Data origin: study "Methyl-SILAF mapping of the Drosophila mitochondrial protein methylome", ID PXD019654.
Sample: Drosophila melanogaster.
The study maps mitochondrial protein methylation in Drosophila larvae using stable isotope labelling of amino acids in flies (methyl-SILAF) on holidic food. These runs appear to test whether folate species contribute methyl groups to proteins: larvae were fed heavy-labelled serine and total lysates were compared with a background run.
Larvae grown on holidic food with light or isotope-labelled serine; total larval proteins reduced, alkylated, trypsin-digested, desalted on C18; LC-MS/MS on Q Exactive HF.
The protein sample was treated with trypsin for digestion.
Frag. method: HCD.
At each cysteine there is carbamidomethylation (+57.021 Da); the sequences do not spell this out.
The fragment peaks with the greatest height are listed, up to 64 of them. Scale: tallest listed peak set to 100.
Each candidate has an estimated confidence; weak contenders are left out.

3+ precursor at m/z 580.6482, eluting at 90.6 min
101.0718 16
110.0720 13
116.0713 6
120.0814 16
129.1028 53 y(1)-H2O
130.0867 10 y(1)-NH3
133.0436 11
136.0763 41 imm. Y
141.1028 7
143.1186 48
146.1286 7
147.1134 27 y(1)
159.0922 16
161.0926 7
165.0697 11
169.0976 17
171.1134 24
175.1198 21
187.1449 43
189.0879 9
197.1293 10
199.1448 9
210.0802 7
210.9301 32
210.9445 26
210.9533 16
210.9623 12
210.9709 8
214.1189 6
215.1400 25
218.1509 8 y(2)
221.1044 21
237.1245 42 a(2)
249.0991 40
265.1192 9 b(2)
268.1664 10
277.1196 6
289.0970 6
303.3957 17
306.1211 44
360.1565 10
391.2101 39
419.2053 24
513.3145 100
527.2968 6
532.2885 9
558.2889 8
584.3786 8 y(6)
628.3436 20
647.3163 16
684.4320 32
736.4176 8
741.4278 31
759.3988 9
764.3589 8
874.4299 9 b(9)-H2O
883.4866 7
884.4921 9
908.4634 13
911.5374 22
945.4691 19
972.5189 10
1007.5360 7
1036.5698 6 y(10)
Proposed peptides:
- TYTAPAVSTYTAPVVAK - probable, 90%
Modifications: none
Elemental formula: C80H126N18O25
Theoretical neutral mass: 1738.9142 Da
Precursor error: +4.9 ppm
Explained intensity: 18%
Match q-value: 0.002
Organism: Drosophila melanogaster
Order taken from the database: T1-Y2, T3-V7, S8-T11, A12-V15